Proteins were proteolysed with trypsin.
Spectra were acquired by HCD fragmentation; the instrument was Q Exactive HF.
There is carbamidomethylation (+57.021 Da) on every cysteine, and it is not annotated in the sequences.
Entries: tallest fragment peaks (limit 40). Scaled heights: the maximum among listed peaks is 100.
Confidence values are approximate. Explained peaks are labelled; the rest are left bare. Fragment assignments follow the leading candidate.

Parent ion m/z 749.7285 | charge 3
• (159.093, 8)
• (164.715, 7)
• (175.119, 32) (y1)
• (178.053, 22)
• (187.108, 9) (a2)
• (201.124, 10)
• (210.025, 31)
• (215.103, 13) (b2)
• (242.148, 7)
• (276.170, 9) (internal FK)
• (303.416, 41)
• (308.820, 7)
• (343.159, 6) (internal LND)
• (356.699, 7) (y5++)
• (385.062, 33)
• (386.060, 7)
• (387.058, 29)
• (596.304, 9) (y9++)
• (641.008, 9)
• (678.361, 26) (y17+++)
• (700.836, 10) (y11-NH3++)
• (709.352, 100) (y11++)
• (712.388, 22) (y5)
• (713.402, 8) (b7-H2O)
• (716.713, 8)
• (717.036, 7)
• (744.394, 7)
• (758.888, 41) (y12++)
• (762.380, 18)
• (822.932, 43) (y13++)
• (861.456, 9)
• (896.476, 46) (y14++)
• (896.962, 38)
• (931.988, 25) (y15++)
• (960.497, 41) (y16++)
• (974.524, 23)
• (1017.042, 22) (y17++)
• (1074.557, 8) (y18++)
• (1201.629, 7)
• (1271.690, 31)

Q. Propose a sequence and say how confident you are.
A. {"VDLGAFKVPEHLNDAYFRR": 0.99}